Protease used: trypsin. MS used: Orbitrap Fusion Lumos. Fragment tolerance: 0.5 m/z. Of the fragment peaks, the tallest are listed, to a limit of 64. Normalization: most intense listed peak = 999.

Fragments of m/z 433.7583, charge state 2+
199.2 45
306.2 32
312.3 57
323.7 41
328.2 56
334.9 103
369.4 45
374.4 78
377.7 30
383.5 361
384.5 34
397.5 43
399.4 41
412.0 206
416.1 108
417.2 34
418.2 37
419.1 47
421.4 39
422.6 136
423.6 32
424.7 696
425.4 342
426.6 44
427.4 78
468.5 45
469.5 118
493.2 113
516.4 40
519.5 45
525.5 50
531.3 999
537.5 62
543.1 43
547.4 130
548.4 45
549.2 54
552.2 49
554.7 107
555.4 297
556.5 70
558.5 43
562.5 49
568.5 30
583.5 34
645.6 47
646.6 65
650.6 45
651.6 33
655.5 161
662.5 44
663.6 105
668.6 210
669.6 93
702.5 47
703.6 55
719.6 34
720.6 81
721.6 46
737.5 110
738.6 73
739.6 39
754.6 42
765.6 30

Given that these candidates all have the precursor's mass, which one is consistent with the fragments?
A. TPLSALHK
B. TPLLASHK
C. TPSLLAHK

A, TPLSALHK. The matched b and y ions number 12 for A, 10 for B and 9 for C.

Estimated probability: 99%
Fragment annotation:
- b2, 199.2
- b3, 312.3
- y6(2+), 334.9
- y7(2+), 383.5
- y3, 397.5
- b4, 399.4
- prec-H2O(2+), 424.7
- y4, 468.5
- y5-H2O, 537.5
- y5, 555.4
- y5 isotope, 556.5
- b6, 583.5
- y6-H2O, 650.6
- y6, 668.6
- y6 isotope, 669.6
- b7-H2O, 702.5
- b7, 720.6
- b7 isotope, 721.6
- y7, 765.6